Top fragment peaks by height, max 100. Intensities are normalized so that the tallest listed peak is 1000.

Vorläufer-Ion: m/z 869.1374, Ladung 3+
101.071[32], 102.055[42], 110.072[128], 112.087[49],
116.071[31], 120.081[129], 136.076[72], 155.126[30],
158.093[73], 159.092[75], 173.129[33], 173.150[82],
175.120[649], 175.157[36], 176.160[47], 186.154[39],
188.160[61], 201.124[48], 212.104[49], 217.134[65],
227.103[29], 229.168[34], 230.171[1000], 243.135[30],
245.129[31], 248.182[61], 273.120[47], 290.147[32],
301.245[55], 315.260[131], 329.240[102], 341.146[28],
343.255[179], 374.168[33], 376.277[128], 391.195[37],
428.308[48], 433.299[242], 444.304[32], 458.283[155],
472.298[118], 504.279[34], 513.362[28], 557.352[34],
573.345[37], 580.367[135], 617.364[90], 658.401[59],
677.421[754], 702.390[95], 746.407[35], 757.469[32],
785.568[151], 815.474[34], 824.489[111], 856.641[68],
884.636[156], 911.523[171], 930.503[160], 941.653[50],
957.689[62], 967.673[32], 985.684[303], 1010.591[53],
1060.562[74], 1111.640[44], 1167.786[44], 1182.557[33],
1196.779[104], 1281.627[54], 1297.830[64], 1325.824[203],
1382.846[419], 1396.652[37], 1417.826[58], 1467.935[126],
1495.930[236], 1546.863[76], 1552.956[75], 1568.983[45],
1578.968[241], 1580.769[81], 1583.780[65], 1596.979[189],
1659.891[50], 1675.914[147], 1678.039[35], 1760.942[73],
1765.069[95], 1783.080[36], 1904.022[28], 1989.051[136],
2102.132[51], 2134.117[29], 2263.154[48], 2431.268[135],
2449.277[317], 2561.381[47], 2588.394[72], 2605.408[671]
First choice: (tmt)-LETELDEEK(tmt)NTVELLTDR
Estimated probability: 99%
Other candidates: n/a
Modified residues: a TMT 6/10/11-plex tag on the N-terminus and a TMT 6/10/11-plex tag on K9 | Calculated mass: 2604.3900 Da | Explained intensity: 39% | Species: Homo sapiens | Measured neutral mass: 2604.390 Da | Stretches of unproven order: none
Peak labels:
102.055 Imm-E
112.087 Imm-R-NH3
158.093 y1-NH3
175.120 y1
230.171 intact tag
273.120 y2-NH3
290.147 y2
315.260 a1
343.255 b1
374.168 y3-NH3
391.195 y3
444.304 a2
472.298 b2
504.279 y4
573.345 b3
617.364 y5
702.390 b4
746.407 y6
815.474 b5
930.503 b6
1060.562 y9
1417.826 y10
1546.863 y11
1659.891 b10
1675.914 y12
1760.942 b11
1904.022 y14
1989.051 b13
2102.132 b14
2134.117 y16
2263.154 y17
2605.408 p

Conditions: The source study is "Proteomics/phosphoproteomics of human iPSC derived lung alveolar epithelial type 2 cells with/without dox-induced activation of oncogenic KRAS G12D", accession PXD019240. Organism: Homo sapiens. Sample conditions: strain: iPSC line with NKX2-1 GFP and SFTPC tdTomato reporters; material: iPSC-derived alveolar epithelial type 2 cells; genotype: doxycycline-inducible KRAS G12D in AAVS1; extract: whole proteome; tmt mix: doxycycline vs vehicle. Protein cleavage by trypsin. Acquisition was done on Q Exactive HF-X. Note that fragments of known charge are reported as if singly charged.